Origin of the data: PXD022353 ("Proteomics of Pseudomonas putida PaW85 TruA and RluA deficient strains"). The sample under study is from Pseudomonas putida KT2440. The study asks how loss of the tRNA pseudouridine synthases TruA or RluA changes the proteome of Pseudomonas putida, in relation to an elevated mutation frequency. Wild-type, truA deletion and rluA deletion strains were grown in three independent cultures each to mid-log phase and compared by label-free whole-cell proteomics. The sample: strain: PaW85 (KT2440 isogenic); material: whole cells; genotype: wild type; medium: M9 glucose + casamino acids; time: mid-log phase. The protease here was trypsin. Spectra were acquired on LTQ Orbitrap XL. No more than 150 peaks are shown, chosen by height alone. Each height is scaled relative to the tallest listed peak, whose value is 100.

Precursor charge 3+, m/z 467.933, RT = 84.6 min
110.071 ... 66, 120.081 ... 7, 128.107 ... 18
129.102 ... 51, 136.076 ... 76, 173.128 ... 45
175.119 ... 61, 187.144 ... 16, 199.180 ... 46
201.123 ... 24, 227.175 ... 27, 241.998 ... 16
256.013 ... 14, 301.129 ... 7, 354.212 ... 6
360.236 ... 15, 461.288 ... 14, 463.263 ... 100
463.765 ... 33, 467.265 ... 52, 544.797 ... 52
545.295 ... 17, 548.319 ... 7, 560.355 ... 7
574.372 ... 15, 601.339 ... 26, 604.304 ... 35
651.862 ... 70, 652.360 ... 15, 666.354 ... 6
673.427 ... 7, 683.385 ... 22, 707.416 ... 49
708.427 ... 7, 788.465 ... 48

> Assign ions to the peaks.
mz,ion
110.07,imm. H
136.08,imm. Y
173.13,a2
175.12,y1
201.12,b2
301.13,int YH
360.24,y3
463.26,y8^2
463.77,y8^2 13C
544.80,y9^2
545.30,y9^2 13C
574.37,y5
601.34,y10^2
651.86,y11^2
652.36,y11^2 13C
673.43,y6
788.47,y7

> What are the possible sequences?
* VTLYHDVTIGKR (prob. 99%)

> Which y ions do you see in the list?
y1, y3, y5, y6, y7, y8, y9, y10 and y11.

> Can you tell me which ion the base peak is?
The ion y8^2 gives the peak at m/z 463.263; it corresponds to the last 8 residues (HDVTIGKR), charge 2+.

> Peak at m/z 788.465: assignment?
The signal at m/z 788.465 corresponds to y7, namely the last 7 residues (DVTIGKR), charge 1+.

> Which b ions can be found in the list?
b2.